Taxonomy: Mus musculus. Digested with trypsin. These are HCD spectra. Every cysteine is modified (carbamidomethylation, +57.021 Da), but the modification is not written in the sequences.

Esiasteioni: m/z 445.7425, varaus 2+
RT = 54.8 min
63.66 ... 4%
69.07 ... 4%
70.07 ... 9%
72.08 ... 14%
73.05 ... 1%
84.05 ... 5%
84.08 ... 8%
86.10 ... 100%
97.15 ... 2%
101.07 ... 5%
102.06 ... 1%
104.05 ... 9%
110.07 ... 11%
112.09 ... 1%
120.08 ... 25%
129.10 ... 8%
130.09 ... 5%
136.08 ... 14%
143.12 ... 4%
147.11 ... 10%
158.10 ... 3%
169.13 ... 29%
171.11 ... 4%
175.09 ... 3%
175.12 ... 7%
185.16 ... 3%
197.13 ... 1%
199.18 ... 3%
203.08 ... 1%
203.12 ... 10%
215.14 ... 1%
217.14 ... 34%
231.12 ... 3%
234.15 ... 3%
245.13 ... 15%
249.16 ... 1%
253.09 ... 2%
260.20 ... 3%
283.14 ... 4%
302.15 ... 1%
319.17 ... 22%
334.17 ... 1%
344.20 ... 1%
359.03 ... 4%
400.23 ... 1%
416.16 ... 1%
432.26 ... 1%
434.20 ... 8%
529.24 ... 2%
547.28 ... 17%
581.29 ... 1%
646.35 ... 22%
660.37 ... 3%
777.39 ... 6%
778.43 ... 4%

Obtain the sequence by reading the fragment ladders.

Neutral mass 889.470 Da (precursor m/z 445.7425, 2+).

The y series goes from the C-terminus, and its starting value is water plus a proton (19.018):
y1 175.12: +156.10 = R
y3 319.17: +144.05 = possibly G + S (order not shown)
y4 434.20: +115.03 = D
y5 547.28: +113.08 = L/I
y6 646.35: +99.07 = V
y7 777.39: +131.04 = M
The whole peptide (MH+) lies 113.09 above the last y ion, matching L/I

For the b series, read from the N-terminus and start from a proton (1.007):
b2 245.13: +244.12 = possibly F + P, or L/I + M (order not shown)
b3 344.20: +99.07 = V

Combined: LMVLD(144.05 Da)R. These steps give only the mass of each gap. L = Leu or Ile.

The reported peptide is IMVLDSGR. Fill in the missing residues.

- SG: calculated 144.053, observed 144.05
Total: 889.469 Da calculated, 889.470 Da from the precursor.

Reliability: very high
Matched peaks:
| m/z | ion |
|---|---|
| 86.10 | immonium L/I |
| 217.14 | a2 |
| 319.17 | y3 |
| 646.35 | y6 |
| 547.28 | y5 |
| 245.13 | b2 |
| 72.08 | immonium V |
| 203.12 | internal MV-CO |
| 104.05 | immonium M |
| 434.20 | y4 |
| 175.12 | y1 |
| 777.39 | y7 |
| 231.12 | internal MV |
| 302.15 | y3-NH3 |
| 344.20 | b3 |
| 112.09 | immonium R-NH3 |